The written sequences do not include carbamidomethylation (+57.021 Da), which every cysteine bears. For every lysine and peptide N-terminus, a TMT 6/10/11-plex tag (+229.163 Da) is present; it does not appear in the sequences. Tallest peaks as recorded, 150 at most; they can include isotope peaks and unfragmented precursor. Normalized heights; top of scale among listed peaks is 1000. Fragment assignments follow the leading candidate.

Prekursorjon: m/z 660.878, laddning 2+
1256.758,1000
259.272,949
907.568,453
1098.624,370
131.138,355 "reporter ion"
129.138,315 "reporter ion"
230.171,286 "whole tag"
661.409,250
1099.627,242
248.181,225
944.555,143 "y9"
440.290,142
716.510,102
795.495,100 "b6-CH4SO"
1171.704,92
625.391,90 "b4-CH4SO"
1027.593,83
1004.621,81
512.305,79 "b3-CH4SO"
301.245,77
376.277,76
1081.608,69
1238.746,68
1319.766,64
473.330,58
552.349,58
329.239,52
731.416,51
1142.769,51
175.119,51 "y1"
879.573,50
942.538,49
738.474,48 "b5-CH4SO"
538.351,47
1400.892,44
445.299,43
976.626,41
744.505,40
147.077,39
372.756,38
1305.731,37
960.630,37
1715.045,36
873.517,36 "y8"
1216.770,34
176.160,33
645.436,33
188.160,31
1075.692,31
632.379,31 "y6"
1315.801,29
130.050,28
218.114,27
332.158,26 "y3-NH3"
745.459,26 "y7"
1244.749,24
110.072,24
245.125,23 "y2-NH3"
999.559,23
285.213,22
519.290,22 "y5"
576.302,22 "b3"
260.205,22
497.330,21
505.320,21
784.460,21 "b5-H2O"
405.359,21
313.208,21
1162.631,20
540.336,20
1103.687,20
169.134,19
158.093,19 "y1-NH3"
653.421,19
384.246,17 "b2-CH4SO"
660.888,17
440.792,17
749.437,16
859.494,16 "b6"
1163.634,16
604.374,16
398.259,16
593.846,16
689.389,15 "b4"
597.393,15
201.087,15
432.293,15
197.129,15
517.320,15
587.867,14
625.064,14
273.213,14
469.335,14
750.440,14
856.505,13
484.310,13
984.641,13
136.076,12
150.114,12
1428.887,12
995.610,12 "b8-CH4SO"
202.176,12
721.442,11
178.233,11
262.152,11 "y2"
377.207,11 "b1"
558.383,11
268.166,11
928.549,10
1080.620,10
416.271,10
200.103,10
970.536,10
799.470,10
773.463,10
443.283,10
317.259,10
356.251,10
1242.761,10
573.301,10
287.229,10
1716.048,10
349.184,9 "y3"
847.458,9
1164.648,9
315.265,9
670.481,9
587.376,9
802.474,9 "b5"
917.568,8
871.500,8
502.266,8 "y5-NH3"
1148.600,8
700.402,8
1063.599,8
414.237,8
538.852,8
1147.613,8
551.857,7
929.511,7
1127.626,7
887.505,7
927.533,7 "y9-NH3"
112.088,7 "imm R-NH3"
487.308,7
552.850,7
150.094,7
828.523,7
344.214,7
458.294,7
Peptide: M(+15.99)AQILGLSSR
ID confidence: probable, 90%
Next best: none close
Modifications: oxidation on M1; Theoretical neutral mass: 1319.7434 Da; Explained intensity: 22%; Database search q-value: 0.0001; From protein: Maltose-6'-phosphate glucosidase (glvA, P54716); Species: Bacillus subtilis; Precursor neutral mass: 1319.741 Da; Stretches of unproven order: none

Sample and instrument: Sample organism: Bacillus subtilis PY79. Sample details: strain: PY79; material: mature spores; extract: high pH reversed-phase peptide fraction; fraction: 6. The digestion used trypsin. The instrument was Orbitrap Fusion.